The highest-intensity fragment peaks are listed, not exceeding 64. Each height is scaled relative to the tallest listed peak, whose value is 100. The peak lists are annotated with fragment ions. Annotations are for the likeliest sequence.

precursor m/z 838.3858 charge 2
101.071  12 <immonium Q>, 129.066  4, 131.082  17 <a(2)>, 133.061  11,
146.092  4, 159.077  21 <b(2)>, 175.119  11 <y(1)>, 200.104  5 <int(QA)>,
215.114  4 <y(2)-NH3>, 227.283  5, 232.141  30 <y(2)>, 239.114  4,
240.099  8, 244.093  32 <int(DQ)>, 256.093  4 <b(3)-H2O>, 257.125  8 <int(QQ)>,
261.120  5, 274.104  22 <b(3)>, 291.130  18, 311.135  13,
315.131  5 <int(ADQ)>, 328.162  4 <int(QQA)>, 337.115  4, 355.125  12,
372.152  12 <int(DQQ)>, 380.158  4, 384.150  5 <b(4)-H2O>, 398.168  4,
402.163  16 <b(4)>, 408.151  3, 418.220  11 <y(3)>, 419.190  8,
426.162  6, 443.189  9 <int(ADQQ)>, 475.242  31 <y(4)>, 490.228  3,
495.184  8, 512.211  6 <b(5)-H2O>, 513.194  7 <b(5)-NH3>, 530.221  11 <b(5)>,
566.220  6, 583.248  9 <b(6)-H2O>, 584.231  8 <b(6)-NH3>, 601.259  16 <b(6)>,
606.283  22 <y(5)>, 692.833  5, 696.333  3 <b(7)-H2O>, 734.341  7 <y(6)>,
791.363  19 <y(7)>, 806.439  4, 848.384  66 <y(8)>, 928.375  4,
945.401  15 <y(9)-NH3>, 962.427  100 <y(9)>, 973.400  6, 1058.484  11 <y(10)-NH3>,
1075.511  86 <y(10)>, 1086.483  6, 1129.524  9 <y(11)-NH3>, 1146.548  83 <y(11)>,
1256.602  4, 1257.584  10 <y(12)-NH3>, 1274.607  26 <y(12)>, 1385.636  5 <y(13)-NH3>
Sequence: SADQQALNGGQMGWGR - 0.99
Precursor error: +2.3 ppm
Matched intensity: 83%
Precursor neutral mass: 1674.757 Da
Residues whose order the peaks leave open: S1-A2

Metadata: Digestion was done with trypsin. Method used for fragmentation: HCD.